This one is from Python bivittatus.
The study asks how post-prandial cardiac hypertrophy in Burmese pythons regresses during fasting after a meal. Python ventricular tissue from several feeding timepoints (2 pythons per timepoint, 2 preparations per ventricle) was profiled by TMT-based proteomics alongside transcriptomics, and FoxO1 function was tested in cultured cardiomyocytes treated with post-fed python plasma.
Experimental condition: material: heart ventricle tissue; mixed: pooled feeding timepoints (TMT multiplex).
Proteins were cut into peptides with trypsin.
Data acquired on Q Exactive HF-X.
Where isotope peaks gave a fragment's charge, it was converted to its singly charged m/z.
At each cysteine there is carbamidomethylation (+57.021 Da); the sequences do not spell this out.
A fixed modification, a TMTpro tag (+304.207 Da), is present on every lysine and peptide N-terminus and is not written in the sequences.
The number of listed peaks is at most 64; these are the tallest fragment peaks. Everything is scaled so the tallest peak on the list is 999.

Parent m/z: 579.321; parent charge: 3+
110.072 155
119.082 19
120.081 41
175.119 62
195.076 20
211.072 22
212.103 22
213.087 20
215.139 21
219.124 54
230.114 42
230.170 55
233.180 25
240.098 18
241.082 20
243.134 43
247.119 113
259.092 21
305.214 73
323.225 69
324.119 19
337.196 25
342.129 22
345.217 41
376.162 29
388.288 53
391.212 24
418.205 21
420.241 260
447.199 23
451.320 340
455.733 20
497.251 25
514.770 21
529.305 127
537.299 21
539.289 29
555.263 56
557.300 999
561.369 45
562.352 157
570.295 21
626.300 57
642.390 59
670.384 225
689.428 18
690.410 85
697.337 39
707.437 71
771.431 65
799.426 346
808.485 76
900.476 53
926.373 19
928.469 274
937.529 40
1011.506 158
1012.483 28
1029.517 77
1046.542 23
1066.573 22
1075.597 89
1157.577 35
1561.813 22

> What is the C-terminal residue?
K, that is, lysine.

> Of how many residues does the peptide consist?
9 residues long.

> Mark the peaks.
{"y1": 451.320, "y3": 707.437, "y4": 808.485, "y5": 937.529, "y6": 1066.573, "b1": 420.241, "b2": 557.300, "b3": 670.384, "b4": 799.426, "b5": 928.469, "b6": 1029.517, "b7": 1157.577, "y2-H2O": 561.369, "y2-NH3": 562.352, "y3-H2O": 689.428, "y3-NH3": 690.410, "b2-H2O": 539.289, "b4-H2O++": 391.212, "b5-H2O++": 455.733, "b6-H2O": 1011.506, "b6-NH3": 1012.483, "a2": 529.305, "a3": 642.390, "a4": 771.431, "a5": 900.476, "internal TQ-H2O": 212.103, "internal LE-CO": 215.139, "internal TQ": 230.114, "internal EE-H2O": 241.082, "internal LE": 243.134, "internal EE": 259.092, "immonium H": 110.072, "whole tag": 305.214}

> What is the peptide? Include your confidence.
N[Deamidated]HLEETQQK (prob. 99%)